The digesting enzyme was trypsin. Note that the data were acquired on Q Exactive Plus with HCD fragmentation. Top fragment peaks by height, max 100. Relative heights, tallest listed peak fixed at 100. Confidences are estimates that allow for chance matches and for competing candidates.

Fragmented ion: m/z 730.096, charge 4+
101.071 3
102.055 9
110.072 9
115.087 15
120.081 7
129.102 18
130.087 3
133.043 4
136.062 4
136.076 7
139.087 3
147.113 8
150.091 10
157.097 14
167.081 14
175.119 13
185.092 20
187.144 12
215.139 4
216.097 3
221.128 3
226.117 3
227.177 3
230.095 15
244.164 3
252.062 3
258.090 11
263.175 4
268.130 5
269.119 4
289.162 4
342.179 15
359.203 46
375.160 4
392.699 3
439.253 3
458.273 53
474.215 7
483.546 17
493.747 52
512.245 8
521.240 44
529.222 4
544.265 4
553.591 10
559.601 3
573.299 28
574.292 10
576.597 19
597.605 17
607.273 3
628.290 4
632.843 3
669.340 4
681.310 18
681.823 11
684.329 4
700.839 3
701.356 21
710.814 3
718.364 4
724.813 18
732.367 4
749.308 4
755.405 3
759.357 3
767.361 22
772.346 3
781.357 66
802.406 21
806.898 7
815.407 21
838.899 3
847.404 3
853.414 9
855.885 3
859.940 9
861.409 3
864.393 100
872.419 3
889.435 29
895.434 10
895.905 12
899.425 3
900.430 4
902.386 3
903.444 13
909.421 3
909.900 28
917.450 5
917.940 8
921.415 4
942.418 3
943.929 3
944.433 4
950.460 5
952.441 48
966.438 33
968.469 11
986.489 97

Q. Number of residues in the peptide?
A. 25 residues long.

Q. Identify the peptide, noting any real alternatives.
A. GRRS(ph)PDSC(cam)RPQALPC(cam)LPSTQDVPSR
ID confidence: 95%

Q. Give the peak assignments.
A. 986.489 (y9+), 781.357 (b13++), 458.273 (y4+), 493.747 (y9++), 359.203 (y3+), 521.240 (b13+++), 966.438 (b16++), 889.435 (y8+), 909.900 (b15++), 573.299 (y5+), 701.356 (y6+), 802.406 (y7+), 185.092 (internal PS), 724.813 (b12++), 483.546 (b12+++), 230.095 (internal PC(cam)-CO), 342.179 (y3-NH3+), 167.081 (internal PS-H2O), 157.097 (internal PS-CO), 175.119 (y1+), 258.090 (internal PC(cam)), 553.591 (b14+++), 917.450 (b16-H3PO4++), 269.119 (b4++), 529.222 (internal PSTQD), 628.290 (internal PSTQDV), 375.160 (b6++), 684.329 (y6-NH3+), 133.043 (immonium C(cam)), 749.308 (b6+), 732.367 (b13-H3PO4++), 872.419 (y8-NH3+), 392.699 (y7-H2O++), 101.071 (immonium Q), 772.346 (b13-H2O++), 226.117 (internal PQ), 221.128 (y4-NH3++), 439.253 (b4-H3PO4+)

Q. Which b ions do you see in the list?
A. b4, b6, b12, b13, b14, b15 and b16.